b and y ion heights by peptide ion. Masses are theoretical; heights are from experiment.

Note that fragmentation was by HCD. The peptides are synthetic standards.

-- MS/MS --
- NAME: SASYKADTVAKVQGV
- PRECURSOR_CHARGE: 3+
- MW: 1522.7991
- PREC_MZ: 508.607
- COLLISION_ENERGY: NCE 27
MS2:
{683.372, 100}[y13^2] {601.367, 73}[y6]
{159.076, 45}[b2] {824.378, 28}[b8]
{675.357, 15}[b13^2] {530.330, 13}[y5]
{558.325, 13}[y11^2] {175.108, 12}[y2]
{718.891, 12}[y14^2] {700.435, 11}[y7]
{639.856, 10}[y12^2] {303.166, 8}[y3]
{118.086, 8}[y1] {723.331, 8}[b7]
{987.547, 7}[y10] {703.867, 7}[b14^2]
{350.721, 5}[y7^2] {402.235, 5}[y4]
{412.693, 4}[b8^2] {923.447, 4}[b9]
{916.510, 4}[y9] {801.483, 4}[y8]
{246.108, 3}[b3] {994.484, 3}[b10]
{611.327, 3}[b12^2] {301.187, 3}[y6^2]
{608.304, 2}[b6] {537.267, 2}[b5]
{462.227, 1}[b9^2] {409.172, 1}[b4]

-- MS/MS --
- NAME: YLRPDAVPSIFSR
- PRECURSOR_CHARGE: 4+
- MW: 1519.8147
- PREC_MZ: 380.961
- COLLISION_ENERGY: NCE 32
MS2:
{409.219, 100}[y3] {716.373, 76}[b6]
{815.441, 73}[b7] {645.336, 29}[b5]
{522.303, 13}[y4] {175.119, 12}[y1]
{262.151, 11}[y2] {433.256, 6}[b3]
{408.224, 6}[b7^2] {609.336, 4}[y5]
{403.232, 4}[y7^2] {358.690, 4}[b6^2]
{277.155, 3}[b2] {999.526, 3}[b9]

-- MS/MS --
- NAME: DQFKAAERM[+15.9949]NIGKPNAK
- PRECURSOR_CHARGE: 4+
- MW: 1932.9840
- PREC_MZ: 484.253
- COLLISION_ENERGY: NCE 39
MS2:
{429.246, 100}[y4] {244.093, 52}[b2]
{614.362, 24}[y6] {215.126, 19}[y4^2]
{708.375, 18}[y13^2] {218.150, 18}[y2]
{147.113, 17}[y1] {332.193, 16}[y3]
{604.280, 11}[b10^2] {672.856, 7}[y12^2]
{557.341, 6}[y5] {391.161, 5}[b3]
{590.293, 5}[b5] {547.258, 4}[b9^2]
{473.741, 4}[b8^2] {564.307, 3}[y15^3]
{661.330, 3}[b6] {515.284, 3}[y14^3]
{472.586, 2}[y13^3] {637.338, 2}[y11^2]
{988.524, 2}[y9] {753.380, 2}[b13^2]
{727.446, 2}[y7] {307.685, 2}[y6^2]
{448.907, 1}[y12^3] {279.174, 1}[y5^2]

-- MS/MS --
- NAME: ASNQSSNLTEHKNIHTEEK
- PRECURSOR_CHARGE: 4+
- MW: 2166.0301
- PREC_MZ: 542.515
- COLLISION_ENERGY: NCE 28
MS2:
{589.627, 100}[y15^3] {670.328, 44}[y17^3]
{560.616, 36}[y14^3] {883.937, 35}[y15^2]
{159.076, 27}[b2] {632.313, 26}[y16^3]
{683.341, 25}[y11^2] {699.338, 19}[y18^3]
{840.421, 14}[y14^2] {796.905, 9}[y13^2]
{568.296, 9}[y9^2] {276.155, 8}[y2]
{506.246, 8}[y4] {632.818, 7}[y10^2]
{531.606, 7}[y13^3] {401.178, 7}[b4]
{455.897, 6}[y11^3] {739.884, 6}[y12^2]
{947.966, 6}[y16^2] {147.113, 6}[y1]
{499.767, 5}[y8^2] {493.591, 4}[y12^3]
{674.315, 4}[b18^3] {643.305, 4}[y5]
{802.369, 4}[b8] {631.301, 3}[b17^3]
{488.210, 3}[b5] {273.119, 3}[b3]
{379.200, 2}[y9^3]

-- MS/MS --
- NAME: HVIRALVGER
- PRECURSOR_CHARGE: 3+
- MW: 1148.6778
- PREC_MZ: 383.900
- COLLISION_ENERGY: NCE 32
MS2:
{506.817, 100}[y9^2] {457.283, 57}[y8^2]
{175.119, 38}[y1] {460.251, 18}[y4]
{361.183, 17}[y3] {237.135, 16}[b2]
{644.373, 15}[y6] {573.336, 8}[y5]
{253.664, 6}[b4^2] {345.724, 5}[b6^2]
{400.741, 3}[y7^2] {289.182, 3}[b5^2]
{423.769, 2}[b8^2] {350.219, 2}[b3]
{395.258, 2}[b7^2] {690.441, 2}[b6]
{488.290, 1}[b9^2] {304.162, 1}[y2]

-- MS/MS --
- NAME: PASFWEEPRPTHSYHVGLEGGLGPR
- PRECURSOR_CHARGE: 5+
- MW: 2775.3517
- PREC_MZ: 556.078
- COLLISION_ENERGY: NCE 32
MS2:
{556.320, 100}[y6] {329.193, 59}[y3]
{169.097, 18}[b2] {660.311, 16}[b17^3]
{599.288, 14}[b10^2] {608.281, 14}[b15^3]
{685.363, 13}[y7] {442.277, 11}[y4]
{272.172, 10}[y2] {175.119, 10}[y1]
{499.299, 10}[y5] {256.129, 7}[b3]
{779.035, 6}[b21^3] {855.468, 5}[y9]
{221.642, 5}[y4^2] {641.304, 4}[b16^3]
{671.349, 4}[y13^2] {843.389, 4}[b14^2]
{792.061, 4}[y21^3] {644.006, 3}[y18^3]
{760.027, 3}[b20^3] {546.301, 3}[y11^2]
{761.857, 3}[b13^2] {798.447, 3}[y8]
{698.006, 3}[b18^3] {589.277, 3}[b5]
{739.879, 3}[y14^2] {403.198, 3}[b4]
{718.341, 3}[b12^2] {911.918, 3}[b15^2]
{165.100, 2}[y3^2] {741.020, 2}[b19^3]
{730.035, 2}[y20^3] {954.537, 2}[y10]
{136.589, 2}[y2^2] {649.812, 2}[b11^2]
{527.271, 2}[y15^3] {847.362, 2}[b7]
{687.020, 2}[y19^3] {250.153, 1}[y5^2]
{278.664, 1}[y6^2]

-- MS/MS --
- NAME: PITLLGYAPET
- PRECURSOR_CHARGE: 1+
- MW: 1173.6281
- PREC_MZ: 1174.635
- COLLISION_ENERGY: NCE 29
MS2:
{425.276, 100}[b4] {312.192, 71}[b3]
{346.161, 65}[y3] {829.482, 54}[b8]
{538.360, 48}[b5] {758.445, 42}[b7]
{595.381, 40}[b6] {211.144, 20}[b2]
{417.198, 19}[y4] {750.367, 6}[y7]
{1055.577, 3}[b10] {926.535, 2}[b9]
{637.283, 2}[y6] {580.261, 1}[y5]
{863.451, 1}[y8] {249.108, 1}[y2]
{964.499, 1}[y9]

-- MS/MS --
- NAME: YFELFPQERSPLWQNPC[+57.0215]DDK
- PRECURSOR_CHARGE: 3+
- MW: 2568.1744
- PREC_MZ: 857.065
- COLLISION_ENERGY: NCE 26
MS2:
{935.431, 100}[y15^2] {1008.965, 41}[y16^2]
{1130.029, 34}[y18^2] {1065.507, 24}[y17^2]
{440.182, 22}[b3] {311.139, 20}[b2]
{553.266, 12}[b4] {700.334, 8}[b5]
{634.250, 8}[y5] {1203.563, 6}[y19^2]
{847.422, 5}[b13^2] {876.352, 4}[y7]
{758.354, 3}[y12^2] {754.383, 3}[b12^2]
{262.140, 3}[y2] {748.293, 3}[y6]
{1062.431, 3}[y8] {147.113, 1}[y1]
{886.905, 1}[y14^2] {377.167, 1}[y3]

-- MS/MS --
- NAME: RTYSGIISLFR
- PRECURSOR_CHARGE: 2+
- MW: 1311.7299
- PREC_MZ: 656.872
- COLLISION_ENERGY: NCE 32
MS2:
{175.119, 100}[y1] {1156.636, 57}[y10]
{1138.625, 50}[b10] {991.557, 43}[b9]
{678.357, 38}[b6] {1055.588, 31}[y9]
{878.473, 29}[b8] {791.441, 23}[b7]
{892.525, 17}[y8] {805.493, 14}[y7]
{439.740, 11}[b8^2] {322.187, 9}[y2]
{522.303, 9}[y4] {565.273, 7}[b5]
{748.472, 6}[y6] {396.224, 6}[b7^2]
{435.271, 6}[y3] {258.156, 5}[b2]
{421.219, 5}[b3] {339.682, 4}[b6^2]
{569.816, 3}[b10^2]